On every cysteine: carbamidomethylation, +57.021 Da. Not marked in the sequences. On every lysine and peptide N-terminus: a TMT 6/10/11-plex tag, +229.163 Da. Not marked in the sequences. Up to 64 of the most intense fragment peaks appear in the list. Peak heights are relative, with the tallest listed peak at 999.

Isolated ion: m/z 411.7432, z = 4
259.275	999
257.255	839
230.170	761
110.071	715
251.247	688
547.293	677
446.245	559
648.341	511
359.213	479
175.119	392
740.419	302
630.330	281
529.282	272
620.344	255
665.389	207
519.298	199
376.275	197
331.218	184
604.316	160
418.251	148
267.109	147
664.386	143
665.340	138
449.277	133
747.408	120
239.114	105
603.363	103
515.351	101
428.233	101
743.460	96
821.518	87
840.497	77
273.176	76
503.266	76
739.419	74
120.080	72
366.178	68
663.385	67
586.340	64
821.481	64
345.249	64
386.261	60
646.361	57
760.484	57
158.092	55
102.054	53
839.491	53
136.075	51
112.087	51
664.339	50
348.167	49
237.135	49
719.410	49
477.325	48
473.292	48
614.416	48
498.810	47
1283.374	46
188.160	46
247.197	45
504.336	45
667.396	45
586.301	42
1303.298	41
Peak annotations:
y1 175.119
y4 760.484
y5^2 449.277
y6^2 498.810
b1 359.213
b2 446.245
b3 547.293
b4 648.341
b5 747.408
y1-NH3 158.092
y2-NH3 515.351
y3-NH3 614.416
y4-NH3 743.460
b2-H2O 428.233
b3-H2O 529.282
b4-H2O 630.330
a1 331.218
a2 418.251
a3 519.298
a4 620.344
a5 719.410
int. VH 237.135
int. HE-CO 239.114
int. HE 267.109
int. VHE-H2O 348.167
int. VHE 366.178
Imm-E 102.054
Imm-H 110.071
Imm-R-NH3 112.087
tag ion 230.170
Top candidate: ESTTVHEVKR
ID confidence: 99%
Modified residues: only the fixed ones
Chemical formula: C65[13C]8H124N18[15N]2O22
Calculated mass: 1642.9408 Da
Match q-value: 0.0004
Protein's organism: Mytilus galloprovincialis
Neutral mass: 1642.944 Da

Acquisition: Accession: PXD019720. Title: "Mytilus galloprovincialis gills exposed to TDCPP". The sample was prepared from Mytilus galloprovincialis. Recorded for this sample: run type: fraction series; material: gills; mixed conditions: control, solvent control (acetone) and TDCPP 10 µg/L at 7 and 28 days; extract: high pH reversed-phase peptide fraction; fraction: fraction 3. Enzymatic digestion was performed using trypsin. Instrument used: LTQ Orbitrap Elite.